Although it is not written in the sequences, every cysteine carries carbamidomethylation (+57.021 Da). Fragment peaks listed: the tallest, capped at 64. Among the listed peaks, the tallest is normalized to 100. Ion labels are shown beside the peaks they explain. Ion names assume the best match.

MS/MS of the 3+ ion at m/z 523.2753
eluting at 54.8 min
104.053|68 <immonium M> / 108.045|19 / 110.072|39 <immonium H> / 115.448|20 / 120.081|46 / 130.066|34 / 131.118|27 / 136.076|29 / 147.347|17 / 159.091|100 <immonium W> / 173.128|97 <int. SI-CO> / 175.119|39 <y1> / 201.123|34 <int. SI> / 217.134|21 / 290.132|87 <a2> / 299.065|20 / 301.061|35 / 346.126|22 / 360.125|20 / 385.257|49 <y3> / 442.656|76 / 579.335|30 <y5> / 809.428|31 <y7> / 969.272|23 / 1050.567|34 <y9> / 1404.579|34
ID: MWSILQETGHPIR (confidence 0.90)
Calculated monoisotopic mass: 1566.7977 Da | Explained intensity: 58% | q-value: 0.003

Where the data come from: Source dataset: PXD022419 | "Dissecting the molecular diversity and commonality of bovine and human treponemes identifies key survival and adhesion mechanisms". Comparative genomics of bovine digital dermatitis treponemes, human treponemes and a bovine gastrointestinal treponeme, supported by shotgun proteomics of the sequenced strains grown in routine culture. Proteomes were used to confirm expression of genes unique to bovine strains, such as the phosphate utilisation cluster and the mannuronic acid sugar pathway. Sample details: material: cell pellet. For digestion, trypsin was used. Acquired on Q Exactive.